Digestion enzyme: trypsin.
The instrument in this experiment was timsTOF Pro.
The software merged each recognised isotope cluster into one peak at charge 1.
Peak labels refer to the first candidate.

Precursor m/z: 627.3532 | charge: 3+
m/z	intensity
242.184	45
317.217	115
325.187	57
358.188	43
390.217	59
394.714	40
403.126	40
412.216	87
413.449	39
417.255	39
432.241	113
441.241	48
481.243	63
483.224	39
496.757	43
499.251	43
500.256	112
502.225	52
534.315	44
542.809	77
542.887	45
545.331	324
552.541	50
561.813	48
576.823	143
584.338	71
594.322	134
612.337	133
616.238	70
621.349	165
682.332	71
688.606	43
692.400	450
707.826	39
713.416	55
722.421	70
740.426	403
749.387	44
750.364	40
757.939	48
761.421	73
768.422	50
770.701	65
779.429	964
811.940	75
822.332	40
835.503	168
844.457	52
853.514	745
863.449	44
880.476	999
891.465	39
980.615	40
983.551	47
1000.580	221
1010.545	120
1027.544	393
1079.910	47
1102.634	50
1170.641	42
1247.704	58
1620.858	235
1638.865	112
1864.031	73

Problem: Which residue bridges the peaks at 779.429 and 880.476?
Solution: gap=101.047; residue=threonine (T); residue mass=101.048

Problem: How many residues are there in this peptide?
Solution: The peptide has 17 residues.

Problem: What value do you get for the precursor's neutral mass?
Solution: 1879.038 Da, where the mass equals 3 times (m/z − 1.00728).

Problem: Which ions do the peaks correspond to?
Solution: 317.217 (y3); 432.241 (y4); 545.331 (y5); 692.400 (y6); 779.429 (y7); 390.217 (y7 2+); 880.476 (y8); 1027.544 (y9); 1638.865 (y15); 242.184 (b2); 740.426 (b7); 853.514 (b8); 1000.580 (b9); 1620.858 (b15); 761.421 (y7-H2O); 863.449 (y8-NH3); 561.813 (y10-H2O 2+); 722.421 (b7-H2O); 835.503 (b8-H2O); 983.551 (b9-NH3); 542.809 (b10-NH3 2+); 1170.641 (b11-H2O); 621.349 (precursor-H2O 3+); 325.187 (int. PQV); 412.216 (int. PQVS); 483.224 (int. FTSF); 499.251 (int. PQVSS); 612.337 (int. PQVSSI)

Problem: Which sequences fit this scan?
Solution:
  LKPQVSSIFTSFLDGLK (99%)

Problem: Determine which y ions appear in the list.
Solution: y3, y4, y5, y6, y7, y8, y9 and y15.